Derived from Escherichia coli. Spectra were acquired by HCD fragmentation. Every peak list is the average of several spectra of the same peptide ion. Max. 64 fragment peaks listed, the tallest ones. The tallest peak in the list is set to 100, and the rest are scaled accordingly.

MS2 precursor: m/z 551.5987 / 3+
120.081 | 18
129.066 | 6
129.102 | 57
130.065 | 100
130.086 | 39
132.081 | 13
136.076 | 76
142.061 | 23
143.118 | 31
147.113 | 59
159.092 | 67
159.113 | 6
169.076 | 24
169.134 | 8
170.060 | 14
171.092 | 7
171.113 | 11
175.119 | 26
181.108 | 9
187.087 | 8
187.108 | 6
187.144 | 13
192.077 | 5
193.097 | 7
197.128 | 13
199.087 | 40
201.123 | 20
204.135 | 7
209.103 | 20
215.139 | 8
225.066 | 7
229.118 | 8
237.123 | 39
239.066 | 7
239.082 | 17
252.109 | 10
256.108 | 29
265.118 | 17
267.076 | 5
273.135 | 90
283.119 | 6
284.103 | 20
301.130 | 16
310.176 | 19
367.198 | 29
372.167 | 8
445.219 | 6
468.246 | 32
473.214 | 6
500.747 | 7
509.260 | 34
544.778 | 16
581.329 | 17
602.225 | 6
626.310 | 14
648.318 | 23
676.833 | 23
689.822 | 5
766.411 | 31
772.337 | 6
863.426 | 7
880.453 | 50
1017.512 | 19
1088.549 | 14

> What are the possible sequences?
NWTYAHNGQLTGYK [confident, 99%]

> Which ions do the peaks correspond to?
a2 (273.135), imm Y (136.076), imm W (159.092), y1 (147.113), y1-H2O (129.102), y8 (880.453), int. TY-CO (237.123), y1-NH3 (130.086), y9 2+ (509.260), y4 (468.246), y7 (766.411), y3 (367.198), y12 2+ (676.833), int. AH (209.103), b2-NH3 (284.103), y9 (1017.512), y2 (310.176), y5 (581.329), int. TY (265.118), y10 2+ (544.778), b2 (301.130), y10 (1088.549), y11 2+ (626.310), int. LT-H2O (197.128), int. LT-CO (187.144), int. HN (252.109), int. AH-CO (181.108), int. LT (215.139), int. YAH (372.167), y8-NH3 (863.426), y9-NH3 2+ (500.747), b2-H2O (283.119), int. TYAH (473.214)

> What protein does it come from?
Putative glutamine amidotransferase YafJ (yafJ, Q47147), residues 102 to 115.

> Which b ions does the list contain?
b2.

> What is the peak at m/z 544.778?
Ion y10 2+ is the peak at m/z 544.778: the last 10 residues (AHNGQLTGYK), charge 2+.